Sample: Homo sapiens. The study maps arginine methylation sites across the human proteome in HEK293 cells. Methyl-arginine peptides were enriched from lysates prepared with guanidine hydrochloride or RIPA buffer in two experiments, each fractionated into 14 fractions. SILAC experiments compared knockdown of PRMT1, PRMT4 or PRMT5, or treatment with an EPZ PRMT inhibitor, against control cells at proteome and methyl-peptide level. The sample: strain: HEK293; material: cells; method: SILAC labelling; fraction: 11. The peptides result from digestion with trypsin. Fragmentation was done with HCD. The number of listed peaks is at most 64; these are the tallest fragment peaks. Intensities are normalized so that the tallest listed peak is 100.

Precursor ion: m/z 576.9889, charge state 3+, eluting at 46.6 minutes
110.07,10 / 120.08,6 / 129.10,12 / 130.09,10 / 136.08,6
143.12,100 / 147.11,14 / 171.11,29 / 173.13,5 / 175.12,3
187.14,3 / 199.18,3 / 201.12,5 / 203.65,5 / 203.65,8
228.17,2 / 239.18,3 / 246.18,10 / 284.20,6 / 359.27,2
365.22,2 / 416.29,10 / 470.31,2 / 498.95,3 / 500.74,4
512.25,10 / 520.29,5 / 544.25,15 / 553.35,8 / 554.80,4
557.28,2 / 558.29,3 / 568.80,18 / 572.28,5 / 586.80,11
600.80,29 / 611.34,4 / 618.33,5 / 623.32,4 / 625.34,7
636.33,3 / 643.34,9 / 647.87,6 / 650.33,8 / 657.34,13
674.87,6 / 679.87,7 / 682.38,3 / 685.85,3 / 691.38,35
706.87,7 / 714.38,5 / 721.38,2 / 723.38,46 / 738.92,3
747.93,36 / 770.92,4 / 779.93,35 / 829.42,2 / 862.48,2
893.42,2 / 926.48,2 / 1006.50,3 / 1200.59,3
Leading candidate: GLLSIRYPM(+15.99)EHGIVK (confidence 0.99)
Modifications: oxidation on M9 | Error: +3.2 ppm | Share of listed intensity explained: 68% | Source protein: Alpha-centractin (ACTR1A, P61163) | Location: 67-81 | Order taken from the database: G1-L2, R6-Y7, M9-E10
Identified fragments:
  147.11 y1
  246.18 y2
  359.27 y3
  416.29 y4
  553.35 y5
  829.42 y7
  926.48 y8
  623.32 y10++
  679.87 y11++
  723.38 y12++
  779.93 y13++
  520.29 y13+++
  171.11 b2
  284.20 b3
  657.34 b11++
  685.85 b12++
  129.10 y1-H2O
  130.09 y1-NH3
  228.17 y2-H2O
  862.48 y8-CH4SO
  647.87 y11-CH4SO++
  691.38 y12-CH4SO++
  714.38 y12-H2O++
  747.93 y13-CH4SO++
  770.92 y13-H2O++
  143.12 a2
  173.13 int. LS-CO
  201.12 int. LS
  470.31 int. LSIR
  110.07 H immonium
  136.08 Y immonium